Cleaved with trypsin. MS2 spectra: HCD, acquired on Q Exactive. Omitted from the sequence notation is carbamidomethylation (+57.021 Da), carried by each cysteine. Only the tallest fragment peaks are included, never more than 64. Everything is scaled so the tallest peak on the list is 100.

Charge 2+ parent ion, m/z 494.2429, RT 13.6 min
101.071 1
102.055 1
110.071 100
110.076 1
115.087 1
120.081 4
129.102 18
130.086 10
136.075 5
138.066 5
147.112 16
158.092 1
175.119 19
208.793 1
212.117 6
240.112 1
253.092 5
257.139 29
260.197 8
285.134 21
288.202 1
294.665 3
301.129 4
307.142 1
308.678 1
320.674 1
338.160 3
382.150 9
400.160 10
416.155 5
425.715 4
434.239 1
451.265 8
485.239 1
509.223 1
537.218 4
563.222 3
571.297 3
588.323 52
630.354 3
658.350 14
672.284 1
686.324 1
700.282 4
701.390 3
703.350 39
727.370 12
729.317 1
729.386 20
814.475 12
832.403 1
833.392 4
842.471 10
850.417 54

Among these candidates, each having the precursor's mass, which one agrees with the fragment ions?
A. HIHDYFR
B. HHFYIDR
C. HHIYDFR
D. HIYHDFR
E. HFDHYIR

HFDHYIR, option E. Totals of matched b and y ions: 3 for A, 3 for B, 3 for C, 3 for D and 12 for E.

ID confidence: high, 99%
Fragment matches: 175.119 = y1 | 288.202 = y2 | 451.265 = y3 | 588.323 = y4 | 294.665 = y4 2+ | 703.350 = y5 | 850.417 = y6 | 425.715 = y6 2+ | 285.134 = b2 | 400.160 = b3 | 537.218 = b4 | 700.282 = b5 | 158.092 = y1-NH3 | 434.239 = y3-NH3 | 571.297 = y4-NH3 | 686.324 = y5-NH3 | 832.403 = y6-H2O | 833.392 = y6-NH3 | 382.150 = b3-H2O | 257.139 = a2 | 509.223 = a4 | 672.284 = a5 | 485.239 = p-H2O 2+ | 253.092 = DH internal | 301.129 = HY internal | 416.155 = DHY internal | 563.222 = FDHY internal | 110.071 = Imm-H | 120.081 = Imm-F | 136.075 = Imm-Y